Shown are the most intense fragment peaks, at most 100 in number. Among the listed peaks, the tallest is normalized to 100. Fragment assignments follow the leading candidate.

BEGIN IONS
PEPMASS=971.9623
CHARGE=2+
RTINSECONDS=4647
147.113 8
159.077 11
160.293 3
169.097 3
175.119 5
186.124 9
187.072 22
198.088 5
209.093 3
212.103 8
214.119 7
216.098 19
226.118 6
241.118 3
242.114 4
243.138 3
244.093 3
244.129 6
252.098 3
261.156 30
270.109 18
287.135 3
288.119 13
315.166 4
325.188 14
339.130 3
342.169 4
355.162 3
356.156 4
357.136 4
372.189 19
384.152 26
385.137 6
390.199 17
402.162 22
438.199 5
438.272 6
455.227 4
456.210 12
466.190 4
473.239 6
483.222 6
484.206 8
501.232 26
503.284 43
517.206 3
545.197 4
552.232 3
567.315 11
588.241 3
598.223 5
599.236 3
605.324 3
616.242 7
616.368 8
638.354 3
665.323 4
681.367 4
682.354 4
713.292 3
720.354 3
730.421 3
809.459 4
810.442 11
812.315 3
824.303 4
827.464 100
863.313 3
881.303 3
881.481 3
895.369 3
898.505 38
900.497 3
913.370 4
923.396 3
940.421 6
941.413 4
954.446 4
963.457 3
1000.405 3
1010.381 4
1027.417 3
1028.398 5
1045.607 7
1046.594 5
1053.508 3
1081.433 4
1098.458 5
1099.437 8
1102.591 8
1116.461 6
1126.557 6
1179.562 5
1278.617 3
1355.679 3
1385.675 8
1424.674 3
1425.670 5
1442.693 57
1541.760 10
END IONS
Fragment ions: 147.113 = y1 | 261.156 = y2 | 390.199 = y3 | 503.284 = y4 | 616.368 = y5 | 827.464 = y7 | 898.505 = y8 | 1102.591 = y10 | 1385.675 = y13 | 1442.693 = y14 | 1541.760 = y15 | 187.072 = b2 | 288.119 = b3 | 402.162 = b4 | 501.232 = b5 | 1116.461 = b12 | 244.129 = y2-17 | 372.189 = y3-18 | 809.459 = y7-18 | 810.442 = y7-17 | 881.481 = y8-17 | 1424.674 = y14-18 | 1425.670 = y14-17 | 270.109 = b3-18 | 384.152 = b4-18 | 385.137 = b4-17 | 483.222 = b5-18 | 484.206 = b5-17 | 824.303 = b9-17 | 1027.417 = b11-18 | 1028.398 = b11-17 | 1098.458 = b12-18 | 1099.437 = b12-17 | 159.077 = a2 | 473.239 = a5 | 963.457 = p-17^2 | 169.097 = int AP | 186.124 = int NV-28 | 198.088 = int TN-18 | 212.103 = int PN | 214.119 = int NV | 216.098 = int TN | 244.093 = int EN | 287.135 = int ATN | 315.166 = int TNV | 325.188 = int PNI | 438.272 = int PNIL | 567.315 = int PNILE
Peptide matches:
1. DATNVGD(-h2o)EGGFAPNILENK	more likely than not
2. DATNVGDE(-h2o)GGFAPNILENK	less likely
The site of the modification is ambiguous.
Protein's organism: Homo sapiens | Measured neutral mass: 1941.910 Da

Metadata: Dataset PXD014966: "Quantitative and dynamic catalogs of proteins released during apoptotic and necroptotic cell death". In terms of species, the sample is from Homo sapiens. Sample details: time: 7 h; method: label-free. enzyme=trypsin. Fragmentation mode: HCD.